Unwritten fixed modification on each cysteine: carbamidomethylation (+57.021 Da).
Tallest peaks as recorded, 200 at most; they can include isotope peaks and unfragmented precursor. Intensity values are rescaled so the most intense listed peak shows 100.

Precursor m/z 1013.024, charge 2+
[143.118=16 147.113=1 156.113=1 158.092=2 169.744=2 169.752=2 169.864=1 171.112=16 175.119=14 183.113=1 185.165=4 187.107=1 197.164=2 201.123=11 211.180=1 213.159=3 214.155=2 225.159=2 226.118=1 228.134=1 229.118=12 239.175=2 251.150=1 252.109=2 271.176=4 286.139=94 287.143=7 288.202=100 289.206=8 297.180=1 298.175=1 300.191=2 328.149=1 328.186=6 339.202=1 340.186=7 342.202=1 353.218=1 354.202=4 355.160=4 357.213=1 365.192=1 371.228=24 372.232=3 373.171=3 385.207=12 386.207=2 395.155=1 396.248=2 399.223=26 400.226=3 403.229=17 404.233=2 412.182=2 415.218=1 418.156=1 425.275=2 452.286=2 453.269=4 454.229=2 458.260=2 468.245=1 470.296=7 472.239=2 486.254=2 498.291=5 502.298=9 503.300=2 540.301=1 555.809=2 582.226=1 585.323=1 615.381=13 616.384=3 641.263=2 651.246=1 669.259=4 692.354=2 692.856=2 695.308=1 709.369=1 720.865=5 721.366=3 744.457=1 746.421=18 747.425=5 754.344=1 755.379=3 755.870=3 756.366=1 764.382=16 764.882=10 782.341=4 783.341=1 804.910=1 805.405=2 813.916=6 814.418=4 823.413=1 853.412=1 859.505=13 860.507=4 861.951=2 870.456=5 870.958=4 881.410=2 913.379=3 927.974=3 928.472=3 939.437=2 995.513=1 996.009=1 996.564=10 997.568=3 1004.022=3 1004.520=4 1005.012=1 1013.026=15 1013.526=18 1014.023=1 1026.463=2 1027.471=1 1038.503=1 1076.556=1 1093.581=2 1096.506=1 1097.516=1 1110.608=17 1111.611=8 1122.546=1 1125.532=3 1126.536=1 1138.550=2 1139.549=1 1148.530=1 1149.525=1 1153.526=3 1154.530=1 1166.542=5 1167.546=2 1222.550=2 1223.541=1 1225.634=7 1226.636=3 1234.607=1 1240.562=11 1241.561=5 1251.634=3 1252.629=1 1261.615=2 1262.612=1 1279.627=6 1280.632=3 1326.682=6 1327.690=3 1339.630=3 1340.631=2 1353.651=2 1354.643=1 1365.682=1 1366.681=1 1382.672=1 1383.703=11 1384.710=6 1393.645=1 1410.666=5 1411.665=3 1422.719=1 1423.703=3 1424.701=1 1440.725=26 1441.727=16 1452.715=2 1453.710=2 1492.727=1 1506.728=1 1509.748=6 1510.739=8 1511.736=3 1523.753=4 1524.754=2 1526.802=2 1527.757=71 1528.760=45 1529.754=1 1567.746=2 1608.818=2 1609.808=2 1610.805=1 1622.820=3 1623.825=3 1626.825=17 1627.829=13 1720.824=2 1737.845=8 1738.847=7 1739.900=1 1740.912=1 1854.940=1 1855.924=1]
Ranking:
#1 GIDLVSGGTDNHLMLVDLR - firm, 99%
PTMs: none; Elemental formula: C86H145N25O29S; Monoisotopic mass: 2024.0361 Da; Explained intensity: 85%; Backbone bonds with an ion: 17 of 18; Protein match: Serine hydroxymethyltransferase (glyA, A3DEB1); Position in protein: 303-321; Taxon: Acetivibrio thermocellus; Neutral mass: 2024.033 Da; Order not shown by the fragments: G1-I2
Fragment ions: y1 at 175.119 | y2 at 288.202 | y3 at 403.229 | y4 at 502.298 | y5 at 615.381 | y6 at 746.421 | y7 at 859.505 | y8 at 996.564 | y9 at 1110.608 | y9++ at 555.809 | y10 at 1225.634 | y11 at 1326.682 | y12 at 1383.703 | y12++ at 692.354 | y13 at 1440.725 | y13++ at 720.865 | y14 at 1527.757 | y14++ at 764.382 | y15 at 1626.825 | y15++ at 813.916 | y16 at 1739.900 | y16++ at 870.456 | y17 at 1854.940 | y17++ at 927.974 | b2 at 171.112 | b3 at 286.139 | b4 at 399.223 | b5 at 498.291 | b6 at 585.323 | b12 at 1166.542 | b13 at 1279.627 | b14 at 1410.666 | b15 at 1523.753 | b16 at 1622.820 | b17 at 1737.845 | y1-NH3 at 158.092 | y2-NH3 at 271.176 | y9-NH3 at 1093.581 | y12-H2O at 1365.682 | y13-H2O at 1422.719 | y13-NH3 at 1423.703 | y14-H2O at 1509.748 | y14-NH3 at 1510.739 | y14-H2O++ at 755.379 | y14-NH3++ at 755.870 | y15-H2O at 1608.818 | y15-H2O++ at 804.910 | y15-NH3++ at 805.405 | y16-NH3++ at 861.951 | b12-H2O at 1148.530 | b12-NH3 at 1149.525 | b13-H2O at 1261.615 | b14-NH3 at 1393.645 | b15-NH3 at 1506.728 | b17-NH3 at 1720.824 | a2 at 143.118 | a4 at 371.228 | a5 at 470.296 | a12 at 1138.550 | a13 at 1251.634 | a14 at 1382.672 | p-H2O++ at 1004.022 | p-NH3++ at 1004.520 | p++ at 1013.026 | int LV-CO at 185.165 | int VS at 187.107 | int ID-CO at 201.123 | int LV at 213.159 | int ID at 229.118 | int HL at 251.150 | int NH at 252.109 | int LVS at 300.191 | int DLV at 328.186 | int IDL at 342.202 | int LVSG at 357.213 | int NHL at 365.192 | int DLVS at 415.218 | b3 isotope at 287.143 | y2 isotope at 289.206 | a4 isotope at 372.232 | b4 isotope at 400.226 | y3 isotope at 404.233 | y4 isotope at 503.300 | y5 isotope at 616.384 | y12++ isotope at 692.856 | y13++ isotope at 721.366 | y6 isotope at 747.425 | y14-NH3++ isotope at 756.366 | y14++ isotope at 764.882 | y15++ isotope at 814.418 | y7 isotope at 860.507 | y16++ isotope at 870.958 | y17++ isotope at 928.472 | y8 isotope at 997.568 | p-NH3++ isotope at 1005.012 | p++ isotope at 1013.526 | p++ 2nd isotope at 1014.023 | y9 isotope at 1111.611 | a12 isotope at 1139.549 | b12 isotope at 1167.546 | y10 isotope at 1226.636 | a13 isotope at 1252.629 | b13-H2O isotope at 1262.612 | b13 isotope at 1280.632 | y11 isotope at 1327.690 | y12-H2O isotope at 1366.681 | y12 isotope at 1384.710 | b14 isotope at 1411.665 | y13-NH3 isotope at 1424.701 | y13 isotope at 1441.727 | y14-NH3 isotope at 1511.736 | b15 isotope at 1524.754 | y14 isotope at 1528.760 | y14 2nd isotope at 1529.754 | y15-H2O isotope at 1609.808 | y15-H2O 2nd isotope at 1610.805 | b16 isotope at 1623.825 | y15 isotope at 1627.829 | b17 isotope at 1738.847 | y16 isotope at 1740.912

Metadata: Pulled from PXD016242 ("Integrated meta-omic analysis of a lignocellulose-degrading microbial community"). The sample: organism: SEM1b microbial consortium (Ruminiclostridium thermocellum, Coprothermobacter proteolyticus, Methanothermobacter thermautotrophicus and others); material: cells from culture; medium: spruce cellulose medium; time: 18 h. Proteolysis was carried out with trypsin. Note that the data were acquired on Q Exactive with HCD fragmentation.